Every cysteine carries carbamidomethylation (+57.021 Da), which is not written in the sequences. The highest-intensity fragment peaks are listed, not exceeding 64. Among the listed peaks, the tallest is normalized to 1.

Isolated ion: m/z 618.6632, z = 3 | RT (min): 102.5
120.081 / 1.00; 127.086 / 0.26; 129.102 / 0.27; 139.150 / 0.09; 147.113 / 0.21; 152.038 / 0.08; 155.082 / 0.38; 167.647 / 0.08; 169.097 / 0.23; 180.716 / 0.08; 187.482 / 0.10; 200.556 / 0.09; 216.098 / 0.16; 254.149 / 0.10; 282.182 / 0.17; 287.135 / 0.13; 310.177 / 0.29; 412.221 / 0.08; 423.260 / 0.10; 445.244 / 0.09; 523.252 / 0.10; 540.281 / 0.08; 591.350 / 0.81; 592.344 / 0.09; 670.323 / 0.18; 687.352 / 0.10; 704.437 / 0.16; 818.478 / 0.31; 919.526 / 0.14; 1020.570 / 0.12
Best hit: GPVTNAFFTTNLPAIYK
Reliability: 99%
Calculated monoisotopic mass: 1852.9723 Da | Backbone bonds with an ion: 12 of 16 | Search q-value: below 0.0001 | From protein: WD repeat-containing protein 18 (LOC113499888, A0A7E5W6N1) | Observed mass: 1852.968 Da | Order taken from the database: G1-P2, T4-A6, P13-A14
Ion assignments: 120.081: Imm-F | 591.350: y5 | 155.082: b2 | 818.478: y7 | 310.177: y2 | 129.102: y1-H2O | 127.086: a2 | 169.097: internal-PA | 147.113: y1 | 670.323: b7-NH3 | 282.182: internal-LPA | 704.437: y6 | 216.098: internal-TN | 919.526: y8 | 287.135: internal-TNA | 1020.570: y9 | 687.352: b7 | 523.252: b6-NH3 | 254.149: b3 | 423.260: y3 | 445.244: internal-PAIY | 412.221: internal-PVTN | 540.281: b6

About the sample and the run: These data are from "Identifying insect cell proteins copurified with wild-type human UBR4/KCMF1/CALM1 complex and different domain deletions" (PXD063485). Sample: Trichoplusia ni. Conditions of this sample: strain: High Five cells; material: purified recombinant human UBR4/KCMF1/CALM1 complex with copurified insect proteins; extract: HisTrap affinity and size-exclusion purification. The proteins were cleaved with trypsin. For these measurements the instrument was Orbitrap Exploris 480 and fragmentation was done by HCD.